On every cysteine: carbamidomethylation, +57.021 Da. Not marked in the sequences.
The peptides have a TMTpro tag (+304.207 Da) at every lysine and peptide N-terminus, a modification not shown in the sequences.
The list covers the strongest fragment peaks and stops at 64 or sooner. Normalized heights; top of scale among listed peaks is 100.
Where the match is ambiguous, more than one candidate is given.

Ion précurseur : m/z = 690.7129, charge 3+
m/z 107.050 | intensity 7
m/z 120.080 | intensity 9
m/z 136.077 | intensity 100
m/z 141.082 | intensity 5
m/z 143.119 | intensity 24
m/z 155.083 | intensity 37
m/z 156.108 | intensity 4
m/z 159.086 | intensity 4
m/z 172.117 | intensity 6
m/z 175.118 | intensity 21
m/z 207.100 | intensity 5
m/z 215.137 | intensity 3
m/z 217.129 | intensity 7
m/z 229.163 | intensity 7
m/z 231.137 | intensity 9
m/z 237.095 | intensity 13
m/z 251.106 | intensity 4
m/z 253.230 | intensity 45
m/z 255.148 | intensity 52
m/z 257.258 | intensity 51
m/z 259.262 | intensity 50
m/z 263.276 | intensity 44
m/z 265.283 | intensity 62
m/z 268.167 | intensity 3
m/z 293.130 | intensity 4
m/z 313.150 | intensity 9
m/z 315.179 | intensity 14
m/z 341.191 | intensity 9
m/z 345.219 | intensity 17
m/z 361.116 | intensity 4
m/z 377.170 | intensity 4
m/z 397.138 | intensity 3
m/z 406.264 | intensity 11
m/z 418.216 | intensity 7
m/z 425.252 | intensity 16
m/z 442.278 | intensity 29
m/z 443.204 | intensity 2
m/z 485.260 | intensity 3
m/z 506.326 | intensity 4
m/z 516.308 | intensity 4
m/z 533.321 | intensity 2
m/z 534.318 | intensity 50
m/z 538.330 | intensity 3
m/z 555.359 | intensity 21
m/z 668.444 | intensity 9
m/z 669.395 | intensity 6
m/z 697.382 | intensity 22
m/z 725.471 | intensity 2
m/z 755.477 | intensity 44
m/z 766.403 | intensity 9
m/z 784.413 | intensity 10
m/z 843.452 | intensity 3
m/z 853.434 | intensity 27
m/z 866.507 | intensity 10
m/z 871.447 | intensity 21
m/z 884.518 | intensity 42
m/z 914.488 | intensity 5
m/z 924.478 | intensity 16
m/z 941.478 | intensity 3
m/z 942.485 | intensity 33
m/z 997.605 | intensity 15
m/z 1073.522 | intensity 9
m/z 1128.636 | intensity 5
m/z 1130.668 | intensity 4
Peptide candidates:
1. TQYSSAMLESLLPGIR, probability 99%
PTMs: only the fixed ones | Theoretical neutral mass: 2069.1152 Da | Explained intensity: 55% | Neutral mass: 2069.117 Da | Order not shown by the fragments: G14-I15
Marked peaks: 136.077 -> Y immonium | 155.083 -> internal PG | 175.118 -> y1+ | 268.167 -> internal LPG | 345.219 -> y3+ | 406.264 -> b1+ | 425.252 -> y4-NH3+ | 442.278 -> y4+ | 506.326 -> a2+ | 516.308 -> b2-H2O+ | 534.318 -> b2+ | 538.330 -> y5-NH3+ | 555.359 -> y5+ | 668.444 -> y6+ | 669.395 -> a3+ | 697.382 -> b3+ | 755.477 -> y7+ | 766.403 -> b4-H2O+ | 784.413 -> b4+ | 843.452 -> a5+ | 853.434 -> b5-H2O+ | 866.507 -> y8-H2O+ | 871.447 -> b5+ | 884.518 -> y8+ | 914.488 -> a6+ | 924.478 -> b6-H2O+ | 942.485 -> b6+ | 997.605 -> y9+ | 1073.522 -> b7+ | 1128.636 -> y10+

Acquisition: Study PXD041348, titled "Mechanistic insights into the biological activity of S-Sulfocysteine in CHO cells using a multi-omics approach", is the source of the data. Taxonomy: Cricetulus griseus. Conditions of this sample: run type: fraction series; strain: CHO-K1 GS; material: cells; extract: tryptic peptides, high pH reversed-phase fraction; fraction: fraction 4. Peptides were generated by digestion with trypsin. Source instrument: timsTOF Pro.